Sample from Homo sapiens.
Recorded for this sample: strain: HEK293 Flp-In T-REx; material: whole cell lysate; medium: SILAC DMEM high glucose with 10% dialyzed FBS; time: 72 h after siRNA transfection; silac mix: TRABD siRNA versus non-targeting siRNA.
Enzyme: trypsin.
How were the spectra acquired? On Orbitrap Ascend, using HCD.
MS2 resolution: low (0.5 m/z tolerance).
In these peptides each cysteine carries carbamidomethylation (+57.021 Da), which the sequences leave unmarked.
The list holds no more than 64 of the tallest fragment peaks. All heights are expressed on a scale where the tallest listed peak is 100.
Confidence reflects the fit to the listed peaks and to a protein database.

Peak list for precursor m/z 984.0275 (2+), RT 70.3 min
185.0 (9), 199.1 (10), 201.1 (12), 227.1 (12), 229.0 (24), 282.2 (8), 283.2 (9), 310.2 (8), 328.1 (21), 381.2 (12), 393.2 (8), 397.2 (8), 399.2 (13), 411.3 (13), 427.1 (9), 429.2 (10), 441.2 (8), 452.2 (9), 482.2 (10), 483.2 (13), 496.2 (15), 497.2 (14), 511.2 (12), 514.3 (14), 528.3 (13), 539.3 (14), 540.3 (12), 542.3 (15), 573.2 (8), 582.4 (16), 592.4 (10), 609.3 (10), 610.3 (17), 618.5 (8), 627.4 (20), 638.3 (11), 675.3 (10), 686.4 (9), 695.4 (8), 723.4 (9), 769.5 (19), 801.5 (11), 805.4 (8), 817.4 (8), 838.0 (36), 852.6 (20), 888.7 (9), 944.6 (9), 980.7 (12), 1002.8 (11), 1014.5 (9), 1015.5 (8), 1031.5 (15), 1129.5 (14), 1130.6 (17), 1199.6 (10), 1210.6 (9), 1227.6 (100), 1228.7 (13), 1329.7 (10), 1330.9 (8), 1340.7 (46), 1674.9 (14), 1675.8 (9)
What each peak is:
mz,ion
283.2,y2
411.3,y3
542.3,y4
769.5,y6
1031.5,y8
1130.6,y9
1227.6,y10
1340.7,y11
201.1,b2
528.3,b5
627.4,b6
393.2,y3-H2O
638.3,y5-NH3
1014.5,y8-NH3
1210.6,y10-NH3
282.2,b3-H2O
397.2,b4-NH3
511.2,b5-NH3
609.3,b6-H2O
610.3,b6-NH3
723.4,b7-NH3
1228.7,y10 iso1
Proposed sequence: ISVNNVLPVFDNLMQQK(+8.01) (firm, 99%)
Modified residues: a heavy SILAC label on K17 | Calculated monoisotopic mass: 1966.0437 Da | Precursor mass error: -1.7 ppm | Intensity explained: 44% | Cleavages seen: 10 of 16 | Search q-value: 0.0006 | Protein: Cathepsin D (CTSD, P07339) | Location: 206-222 | Species: Homo sapiens | Neutral mass: 1966.040 Da